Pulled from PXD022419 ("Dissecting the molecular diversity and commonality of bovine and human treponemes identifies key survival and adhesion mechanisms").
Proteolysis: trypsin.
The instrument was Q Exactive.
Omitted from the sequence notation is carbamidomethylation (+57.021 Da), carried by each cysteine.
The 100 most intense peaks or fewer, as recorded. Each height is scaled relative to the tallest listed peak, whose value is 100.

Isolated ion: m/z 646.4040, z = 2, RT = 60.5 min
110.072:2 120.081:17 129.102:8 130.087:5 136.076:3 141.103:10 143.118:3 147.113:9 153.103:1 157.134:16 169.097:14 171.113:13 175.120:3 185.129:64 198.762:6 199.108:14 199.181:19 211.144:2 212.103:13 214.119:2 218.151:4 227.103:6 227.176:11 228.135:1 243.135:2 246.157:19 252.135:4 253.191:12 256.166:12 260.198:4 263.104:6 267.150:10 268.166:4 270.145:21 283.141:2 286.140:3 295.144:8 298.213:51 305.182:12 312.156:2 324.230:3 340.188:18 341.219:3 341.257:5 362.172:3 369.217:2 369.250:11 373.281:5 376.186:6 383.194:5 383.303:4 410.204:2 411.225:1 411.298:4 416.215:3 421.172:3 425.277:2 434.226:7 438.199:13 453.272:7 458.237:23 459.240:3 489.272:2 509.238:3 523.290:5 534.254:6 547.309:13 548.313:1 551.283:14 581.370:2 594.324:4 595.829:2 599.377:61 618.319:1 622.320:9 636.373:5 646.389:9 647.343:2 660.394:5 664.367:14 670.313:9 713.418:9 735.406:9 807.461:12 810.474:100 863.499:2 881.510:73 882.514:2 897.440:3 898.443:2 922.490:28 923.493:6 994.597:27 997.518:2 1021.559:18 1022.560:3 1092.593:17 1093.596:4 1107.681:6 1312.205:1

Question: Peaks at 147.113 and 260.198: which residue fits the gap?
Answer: The gap comes to 113.085. The residue that fits is leucine or isoleucine (L/I), residue mass 113.084.

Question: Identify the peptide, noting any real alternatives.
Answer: LALIAPNPELLK
Confidence in the match: 99%

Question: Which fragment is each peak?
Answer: 147.113 -> y1, 260.198 -> y2, 373.281 -> y3, 599.377 -> y5, 713.418 -> y6, 810.474 -> y7, 881.510 -> y8, 994.597 -> y9, 1107.681 -> y10, 185.129 -> b2, 298.213 -> b3, 411.298 -> b4, 129.102 -> y1-H2O, 130.087 -> y1-NH3, 581.370 -> y5-H2O, 863.499 -> y8-H2O, 157.134 -> a2, 383.303 -> a4, 141.103 -> int(AP-CO), 169.097 -> int(AP), 199.181 -> int(LI-CO), 212.103 -> int(PN), 227.103 -> int(PE), 227.176 -> int(LI), 243.135 -> int(EL), 283.141 -> int(APN), 340.188 -> int(PEL), 369.250 -> int(ALIA), 438.199 -> int(PNPE), 453.272 -> int(PELL), 551.283 -> int(PNPEL), 664.367 -> int(PNPELL), 882.514 -> y8 isotope
Probably co-isolated: TPAVDFILESAK (2+), giving 199.108 -> b2, 218.151 -> y2, 270.145 -> b3, 305.182 -> y3, 369.217 -> b4, 434.226 -> y4, 547.309 -> y5, 660.394 -> y6, 807.461 -> y7, 922.490 -> y8, 1021.559 -> y9, 1092.593 -> y10